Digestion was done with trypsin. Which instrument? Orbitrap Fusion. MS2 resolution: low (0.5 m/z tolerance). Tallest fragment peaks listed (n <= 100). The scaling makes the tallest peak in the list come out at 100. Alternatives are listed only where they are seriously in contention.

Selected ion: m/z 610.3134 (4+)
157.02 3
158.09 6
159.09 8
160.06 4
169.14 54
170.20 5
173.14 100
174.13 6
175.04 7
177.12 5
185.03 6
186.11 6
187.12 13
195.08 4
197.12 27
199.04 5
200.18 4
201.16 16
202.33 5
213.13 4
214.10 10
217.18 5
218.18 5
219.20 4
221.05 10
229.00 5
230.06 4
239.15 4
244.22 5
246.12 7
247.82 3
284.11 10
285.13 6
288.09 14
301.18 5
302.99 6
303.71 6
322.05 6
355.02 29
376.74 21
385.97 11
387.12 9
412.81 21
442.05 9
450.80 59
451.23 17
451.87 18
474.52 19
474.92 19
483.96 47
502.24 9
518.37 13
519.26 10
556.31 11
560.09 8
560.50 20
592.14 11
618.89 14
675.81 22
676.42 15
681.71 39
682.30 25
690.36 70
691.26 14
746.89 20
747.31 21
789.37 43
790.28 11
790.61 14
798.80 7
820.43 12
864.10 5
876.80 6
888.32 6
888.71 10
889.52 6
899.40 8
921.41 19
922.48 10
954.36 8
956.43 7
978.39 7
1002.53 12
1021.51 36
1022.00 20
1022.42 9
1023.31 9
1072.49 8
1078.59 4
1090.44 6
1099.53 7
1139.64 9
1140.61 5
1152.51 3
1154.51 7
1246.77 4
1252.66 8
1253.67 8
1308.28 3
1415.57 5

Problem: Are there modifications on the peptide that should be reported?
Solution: No modification to report.

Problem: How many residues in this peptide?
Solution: 22 residues long.

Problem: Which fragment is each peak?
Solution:
a2	173.14
y6	690.36
y7	789.37
y18^3+	681.71
y18^2+	1021.51
y20^3+	746.89
y16^2+	921.41
b2	201.16
y6 isotope	691.26
y2	288.09
y4	518.37
y14^2+	820.43
y9	1002.53
y7 isotope	790.28
y8	888.71
b10	1023.31
y10	1139.64
y11	1252.66
y11 isotope	1253.67
y1	175.04
y8 isotope	889.52
y1-17	158.09
y10 isotope	1140.61
y12	1415.57
y1-18	157.02

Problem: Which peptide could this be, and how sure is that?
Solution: SLPVSLSDSHYLHNVVGDTEIR 0.99